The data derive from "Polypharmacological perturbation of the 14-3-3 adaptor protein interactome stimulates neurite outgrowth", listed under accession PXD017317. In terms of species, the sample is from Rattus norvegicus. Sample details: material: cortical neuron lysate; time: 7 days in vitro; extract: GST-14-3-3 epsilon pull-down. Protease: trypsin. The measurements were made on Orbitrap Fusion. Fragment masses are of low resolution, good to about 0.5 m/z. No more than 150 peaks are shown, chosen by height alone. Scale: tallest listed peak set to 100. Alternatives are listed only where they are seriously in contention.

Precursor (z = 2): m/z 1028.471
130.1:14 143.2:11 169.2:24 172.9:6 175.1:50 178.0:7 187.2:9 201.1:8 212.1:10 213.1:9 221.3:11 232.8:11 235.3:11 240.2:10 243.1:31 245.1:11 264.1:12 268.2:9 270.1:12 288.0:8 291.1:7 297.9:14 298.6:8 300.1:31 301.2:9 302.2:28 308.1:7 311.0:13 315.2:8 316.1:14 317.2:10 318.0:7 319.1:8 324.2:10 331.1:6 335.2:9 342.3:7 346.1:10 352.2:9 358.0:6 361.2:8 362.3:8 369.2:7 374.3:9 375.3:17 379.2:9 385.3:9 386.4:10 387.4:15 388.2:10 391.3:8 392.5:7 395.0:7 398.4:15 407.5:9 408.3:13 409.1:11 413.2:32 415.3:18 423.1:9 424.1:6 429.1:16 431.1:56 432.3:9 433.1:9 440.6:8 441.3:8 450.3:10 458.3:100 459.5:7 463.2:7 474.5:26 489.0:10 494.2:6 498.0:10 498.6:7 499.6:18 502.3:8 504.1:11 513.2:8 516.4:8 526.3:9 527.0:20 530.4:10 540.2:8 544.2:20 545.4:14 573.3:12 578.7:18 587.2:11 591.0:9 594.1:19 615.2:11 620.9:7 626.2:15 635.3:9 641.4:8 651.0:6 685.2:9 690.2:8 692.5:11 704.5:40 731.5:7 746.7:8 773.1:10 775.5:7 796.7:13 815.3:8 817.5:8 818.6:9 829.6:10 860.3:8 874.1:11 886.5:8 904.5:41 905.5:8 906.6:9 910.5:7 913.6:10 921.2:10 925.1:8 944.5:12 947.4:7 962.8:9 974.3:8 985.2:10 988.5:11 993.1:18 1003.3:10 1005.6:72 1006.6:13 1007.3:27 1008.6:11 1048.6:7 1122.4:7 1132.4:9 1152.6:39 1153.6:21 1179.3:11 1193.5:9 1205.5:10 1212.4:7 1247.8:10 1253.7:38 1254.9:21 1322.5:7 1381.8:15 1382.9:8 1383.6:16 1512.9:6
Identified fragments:
m/z 175.1: y1
m/z 243.1: b2
m/z 300.1: b3
m/z 369.2: y3-H2O
m/z 387.4: y3
m/z 429.1: b4
m/z 441.3: y4-NH3
m/z 458.3: y4
m/z 526.3: b5-H2O
m/z 544.2: b5
m/z 573.3: y5
m/z 704.5: y6
m/z 775.5: a7
m/z 817.5: y7
m/z 886.5: b8-H2O or y8-H2O
m/z 904.5: y8 or b8
m/z 1005.6: y9
m/z 1006.6: y9 iso1
m/z 1152.6: y10
m/z 1153.6: y10 iso1
m/z 1253.7: y11
m/z 1254.9: y11 iso1
m/z 1381.8: y12
m/z 1382.9: y12 iso1
m/z 1512.9: y13
Top hit: (+42.01)-AEGEDMQTFTSIMDALVR
Probability correct: 99%
Other possibilities: none found
Modifications: acetylation on the N-terminus | Chemical formula: C86H138N22O32S2 | Monoisotopic mass: 2054.9289 Da | Cleavages seen: 14 of 17 | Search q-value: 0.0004 | Measured neutral mass: 2054.927 Da | Order not shown by the fragments: A1-E2, T10-S11, L16-V17